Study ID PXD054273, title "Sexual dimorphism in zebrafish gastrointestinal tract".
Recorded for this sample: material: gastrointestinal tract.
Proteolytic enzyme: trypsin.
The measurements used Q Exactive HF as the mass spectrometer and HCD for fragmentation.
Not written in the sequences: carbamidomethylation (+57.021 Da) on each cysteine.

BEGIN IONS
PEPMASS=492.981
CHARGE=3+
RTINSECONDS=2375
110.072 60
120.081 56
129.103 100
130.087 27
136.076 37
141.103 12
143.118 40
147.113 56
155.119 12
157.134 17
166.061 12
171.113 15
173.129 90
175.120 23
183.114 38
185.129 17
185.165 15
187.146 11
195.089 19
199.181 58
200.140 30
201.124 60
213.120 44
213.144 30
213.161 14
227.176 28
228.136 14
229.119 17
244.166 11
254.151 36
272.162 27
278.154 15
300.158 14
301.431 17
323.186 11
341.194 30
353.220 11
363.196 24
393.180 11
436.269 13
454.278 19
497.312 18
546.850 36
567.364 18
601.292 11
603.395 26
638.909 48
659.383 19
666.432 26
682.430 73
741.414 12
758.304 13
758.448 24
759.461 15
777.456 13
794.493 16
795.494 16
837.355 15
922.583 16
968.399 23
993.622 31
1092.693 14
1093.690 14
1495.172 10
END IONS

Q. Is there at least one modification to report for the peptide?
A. None to report.

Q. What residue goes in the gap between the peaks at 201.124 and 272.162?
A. The gap comes to 71.038. The residue that fits is alanine (A), residue mass 71.037.

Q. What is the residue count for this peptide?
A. Peptide length = 14 residues.

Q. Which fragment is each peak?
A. 110.07 imm. H; 129.10 y1-H2O; 130.09 y1-NH3; 143.12 VA-CO internal; 147.11 y1; 157.13 AI-CO internal; 171.11 VA internal; 173.13 a2; 183.11 b2-H2O; 185.13 AI internal; 185.17 IV-CO internal; 195.09 GH internal; 199.18 LL-CO internal; 200.14 AK internal; 201.12 b2; 213.16 IV internal; 227.18 LL internal; 228.14 QV internal; 244.17 a3; 254.15 b3-H2O; 272.16 b3; 323.19 y3-H2O; 341.19 y3; 436.27 y4-H2O; 454.28 y4; 497.31 y9++; 546.85 y10++; 567.36 y5; 603.40 y11++; 638.91 y12++; 666.43 y6; 682.43 y13++; 777.46 y7-NH3; 794.49 y7; 922.58 y8; 993.62 y9; 1092.69 y10; 1093.69 y10 iso1

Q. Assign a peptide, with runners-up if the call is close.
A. LSAIVAKQVLLGHK, confident